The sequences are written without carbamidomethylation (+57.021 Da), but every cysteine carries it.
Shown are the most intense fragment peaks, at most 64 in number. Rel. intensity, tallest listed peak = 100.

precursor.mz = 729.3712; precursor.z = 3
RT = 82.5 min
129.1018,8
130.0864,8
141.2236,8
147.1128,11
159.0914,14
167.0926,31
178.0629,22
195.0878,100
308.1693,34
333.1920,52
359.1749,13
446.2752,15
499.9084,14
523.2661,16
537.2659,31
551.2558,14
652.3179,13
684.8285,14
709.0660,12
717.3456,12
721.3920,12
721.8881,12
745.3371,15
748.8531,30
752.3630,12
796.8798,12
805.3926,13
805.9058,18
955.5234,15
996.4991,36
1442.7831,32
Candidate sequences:
1. GHLENGHPELFHQLMLWK 99%
Modified residues: none
Chemical formula: C101H148N28O25S
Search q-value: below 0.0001
From protein: Gem-associated protein 5 (GEMIN5, Q8TEQ6)
Position in protein: 912-929
Observed mass: 2185.092 Da
Residues the ladder does not order: G1-H2, E4-N5, G6-H7, P8-F11
Fragment annotation: y1 at 147.1128 | y2 at 333.1920 | y3 at 446.2752 | y7 at 955.5234 | y11(2+) at 721.3920 | y16(2+) at 996.4991 | b2 at 195.0878 | b3 at 308.1693 | b5 at 551.2558 | b7 at 745.3371 | b12(2+) at 684.8285 | b13(2+) at 748.8531 | b14(2+) at 805.3926 | y1-18 at 129.1018 | y1-17 at 130.0864 | b14-17(2+) at 796.8798 | a2 at 167.0926 | a7 at 717.3456 | immonium W at 159.0914 | y11(2+) 13C at 721.8881

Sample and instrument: The sample was taken from Homo sapiens. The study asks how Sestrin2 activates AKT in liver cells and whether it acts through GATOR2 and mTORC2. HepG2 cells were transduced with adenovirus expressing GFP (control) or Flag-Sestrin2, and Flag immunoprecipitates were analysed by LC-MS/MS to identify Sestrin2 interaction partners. Sample conditions: strain: HepG2; material: cell lysate; extract: anti-Flag pull-down; time: 24 h after adenovirus. Digested with trypsin. MS2 spectra: HCD, acquired on Orbitrap Fusion.